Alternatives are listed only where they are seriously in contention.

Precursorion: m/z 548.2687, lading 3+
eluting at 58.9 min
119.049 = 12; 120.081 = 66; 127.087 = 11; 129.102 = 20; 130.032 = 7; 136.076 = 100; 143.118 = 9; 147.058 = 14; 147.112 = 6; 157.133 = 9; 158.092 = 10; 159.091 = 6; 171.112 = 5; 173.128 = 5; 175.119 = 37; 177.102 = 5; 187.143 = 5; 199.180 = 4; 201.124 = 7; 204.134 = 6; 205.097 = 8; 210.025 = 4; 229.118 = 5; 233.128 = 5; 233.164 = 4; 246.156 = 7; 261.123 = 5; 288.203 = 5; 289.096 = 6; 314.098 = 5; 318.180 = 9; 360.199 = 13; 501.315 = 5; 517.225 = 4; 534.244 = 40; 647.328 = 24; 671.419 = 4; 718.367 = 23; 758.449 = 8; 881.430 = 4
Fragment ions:
- 136.076: Y immonium
- 120.081: F immonium
- 534.244: y4
- 175.119: y1
- 647.328: y5
- 718.367: y6
- 360.199: y3
- 158.092: y1-NH3
- 143.118: int. GI-CO
- 318.180: b3
- 205.097: b2
- 246.156: y2
- 201.124: int. LD-CO
- 289.096: int. C[Propionamide]N
- 171.112: int. GI
- 229.118: int. LD
- 177.102: a2
- 881.430: y7
Sequences that fit: {"FGILDDTYALC[Propionamide]NAR": "90%"}
Modified residues: propionamide on C11 | Theoretical neutral mass: 1641.7821 Da | Precursor mass error: +1.3 ppm | Backbone bonds with an ion: 9 of 13 | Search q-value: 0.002 | Observed mass: 1641.784 Da | Stretches of unproven order: F1-G2, L4-T7

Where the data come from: The digesting enzyme was trypsin. These are HCD spectra.